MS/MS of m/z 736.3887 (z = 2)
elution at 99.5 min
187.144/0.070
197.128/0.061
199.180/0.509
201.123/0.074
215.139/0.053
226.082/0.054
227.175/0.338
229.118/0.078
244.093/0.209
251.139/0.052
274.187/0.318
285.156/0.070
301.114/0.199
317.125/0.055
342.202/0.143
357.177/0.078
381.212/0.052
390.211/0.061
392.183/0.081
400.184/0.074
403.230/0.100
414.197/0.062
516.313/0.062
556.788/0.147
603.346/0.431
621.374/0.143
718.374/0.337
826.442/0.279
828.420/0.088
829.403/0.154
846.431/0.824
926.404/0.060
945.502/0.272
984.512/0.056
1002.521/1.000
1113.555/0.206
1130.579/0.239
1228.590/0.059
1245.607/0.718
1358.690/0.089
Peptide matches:
- ILDQGVQDSLEVR | 0.99
Calculated monoisotopic mass: 1470.7678 Da; Matched intensity: 87%; Bond coverage: 11 of 12; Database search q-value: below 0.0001; Protein: histidine kinase (CT1396, Q8KCL9); Location: 79-91; Observed mass: 1470.763 Da; Residues whose order the peaks leave open: V12-R13
Fragment matches: 1002.521 is y9; 846.431 is y7; 1245.607 is y11; 199.180 is a2; 603.346 is y5; 227.175 is b2; 718.374 is y6; 274.187 is y2; 945.502 is y8; 1130.579 is y10; 244.093 is internal-DQ; 1113.555 is y10-NH3; 301.114 is internal-DQG; 829.403 is y7-NH3; 556.788 is y10-H2O++; 342.202 is b3; 403.230 is y3; 1358.690 is y12; 828.420 is y7-H2O; 229.118 is internal-LD; 357.177 is internal-LDQ; 201.123 is internal-SL; 400.184 is internal-DQGV; 285.156 is internal-QGV; 414.197 is internal-LDQG; 516.313 is y4; 1228.590 is y11-NH3; 984.512 is y9-H2O

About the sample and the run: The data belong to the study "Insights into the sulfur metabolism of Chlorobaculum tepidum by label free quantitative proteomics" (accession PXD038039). Sample: Chlorobaculum tepidum TLS. The sample: material: whole cell lysate; time: 20 hours post incubation. Digestion: trypsin. Precursors were fragmented using HCD.